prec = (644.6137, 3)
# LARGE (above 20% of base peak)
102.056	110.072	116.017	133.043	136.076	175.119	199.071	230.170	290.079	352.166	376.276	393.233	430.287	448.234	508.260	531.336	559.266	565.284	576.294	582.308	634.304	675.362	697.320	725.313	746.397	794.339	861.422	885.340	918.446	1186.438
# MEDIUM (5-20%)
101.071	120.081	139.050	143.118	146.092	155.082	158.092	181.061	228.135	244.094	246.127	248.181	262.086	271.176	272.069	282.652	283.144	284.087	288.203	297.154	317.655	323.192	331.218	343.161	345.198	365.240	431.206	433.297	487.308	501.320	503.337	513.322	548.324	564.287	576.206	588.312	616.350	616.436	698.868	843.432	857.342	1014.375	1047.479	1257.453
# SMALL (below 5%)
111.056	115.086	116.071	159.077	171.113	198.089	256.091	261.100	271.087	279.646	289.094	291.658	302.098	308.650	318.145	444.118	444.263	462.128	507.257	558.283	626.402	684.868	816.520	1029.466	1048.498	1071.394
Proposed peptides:
1. [TMT6plex]-YDGC[Carbamidomethyl]C[Carbamidomethyl]EGDAVQC[Carbamidomethyl]IR, 99%
Precursor error: +0.9 ppm | Backbone bonds with an ion: 13 of 13 | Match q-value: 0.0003 | Taxon: Felis catus | Measured neutral mass: 1930.819 Da | Order not shown by the fragments: none
Peak assignments: y1 +R 175.119, y2 +I 288.203, y3 +C[Carbamidomethyl] 448.234, y4 +Q 576.294, y5 +V 675.362, y6 +A 746.397, y7 +D 861.422, y8 +G 918.446, y9 +E 1047.479, b1 +[TMT6plex]-Y 393.233, b2 +D 508.260, b3 +G 565.284, b4 +C[Carbamidomethyl] 725.313, b5 +C[Carbamidomethyl] 885.340, b6 +E 1014.375, b7 +G 1071.394, b8 +D 1186.438, b9 +A 1257.453, y1-NH3 158.092, y2-NH3 271.176, y3-NH3 431.206, y4-H2O 558.283, y4-NH3 559.266, y9-H2O 1029.466, a1 365.240, a4 697.320, int. AV-CO 143.118, int. AV 171.113, int. VQ 228.135, int. GDA 244.094, int. QC[Carbamidomethyl]-CO 261.100, int. C[Carbamidomethyl]E-CO 262.086, int. C[Carbamidomethyl]E-H2O 272.069, int. EGD-H2O 284.087, int. QC[Carbamidomethyl] 289.094, int. C[Carbamidomethyl]E 290.079, int. EGD 302.098, int. GDAV 343.161, int. C[Carbamidomethyl]EGD 462.128, Imm-Q 101.071, Imm-E 102.056, Imm-C(cam) 133.043, Imm-Y 136.076, tag ion 230.170

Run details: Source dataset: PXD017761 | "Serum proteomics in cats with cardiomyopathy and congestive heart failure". Origin (species): Felis catus. Sample conditions: material: serum. Digest: trypsin. What were the spectra measured on? Q Exactive.